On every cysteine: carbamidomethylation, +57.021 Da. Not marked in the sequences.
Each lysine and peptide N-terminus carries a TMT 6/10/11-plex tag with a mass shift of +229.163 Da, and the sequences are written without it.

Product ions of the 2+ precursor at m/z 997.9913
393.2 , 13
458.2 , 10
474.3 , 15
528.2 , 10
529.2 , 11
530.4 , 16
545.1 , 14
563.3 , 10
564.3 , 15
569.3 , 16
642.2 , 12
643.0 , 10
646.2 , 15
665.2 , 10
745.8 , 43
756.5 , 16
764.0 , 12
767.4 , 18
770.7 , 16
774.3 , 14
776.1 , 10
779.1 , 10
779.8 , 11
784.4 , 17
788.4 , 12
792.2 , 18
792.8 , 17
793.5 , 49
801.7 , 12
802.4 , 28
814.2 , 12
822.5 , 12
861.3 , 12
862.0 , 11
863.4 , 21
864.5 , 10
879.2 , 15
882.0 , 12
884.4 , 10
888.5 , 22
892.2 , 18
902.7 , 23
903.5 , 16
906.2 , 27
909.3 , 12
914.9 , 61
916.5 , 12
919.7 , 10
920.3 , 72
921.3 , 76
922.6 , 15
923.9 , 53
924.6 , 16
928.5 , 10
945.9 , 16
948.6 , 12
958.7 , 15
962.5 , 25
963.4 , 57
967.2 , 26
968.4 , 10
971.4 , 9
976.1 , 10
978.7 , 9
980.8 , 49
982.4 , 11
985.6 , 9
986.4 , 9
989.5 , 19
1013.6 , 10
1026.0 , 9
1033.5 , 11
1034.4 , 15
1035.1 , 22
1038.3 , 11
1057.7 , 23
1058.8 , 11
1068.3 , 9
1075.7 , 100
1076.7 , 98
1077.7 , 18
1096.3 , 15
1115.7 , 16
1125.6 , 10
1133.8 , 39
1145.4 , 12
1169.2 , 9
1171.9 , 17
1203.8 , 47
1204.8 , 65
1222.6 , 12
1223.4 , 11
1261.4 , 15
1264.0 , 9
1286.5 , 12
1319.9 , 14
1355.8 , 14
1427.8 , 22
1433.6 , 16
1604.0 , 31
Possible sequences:
* LMATNTTLGADNGIGDAM, 99%
Modified residues: only the fixed ones
Explained intensity: 20%
Cleavages seen: 8 of 17
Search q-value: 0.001
Protein: Aminoacyl-histidine dipeptidase (PAPYR_4967, A0ABQ8UIW2)
Cleavage: one end was not made by the enzyme
Assigned peaks: 393.2 -> y4 | 474.3 -> b2 | 563.3 -> y6 | 646.2 -> b4 | 774.3 -> y8-H2O | 792.2 -> y8 | 863.4 -> y9 | 864.5 -> y9 13C | 920.3 -> y10 | 962.5 -> b7 | 1033.5 -> y11 | 1057.7 -> b8-H2O | 1058.8 -> b8-H2O 13C | 1075.7 -> b8 | 1203.8 -> b10

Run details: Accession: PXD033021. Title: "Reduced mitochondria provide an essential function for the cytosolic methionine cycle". Derived from Paratrimastix pyriformis. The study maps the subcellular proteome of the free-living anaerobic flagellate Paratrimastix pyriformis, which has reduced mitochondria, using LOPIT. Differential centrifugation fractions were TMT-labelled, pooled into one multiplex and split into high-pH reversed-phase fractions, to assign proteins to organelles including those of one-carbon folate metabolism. Conditions of this sample: material: cells; tmt channels: differential centrifugation subcellular fractions (LOPIT). The peptides result from digestion with trypsin. Setup: Orbitrap Fusion, CID. Low-resolution MS/MS; allow 0.5 m/z on fragment masses.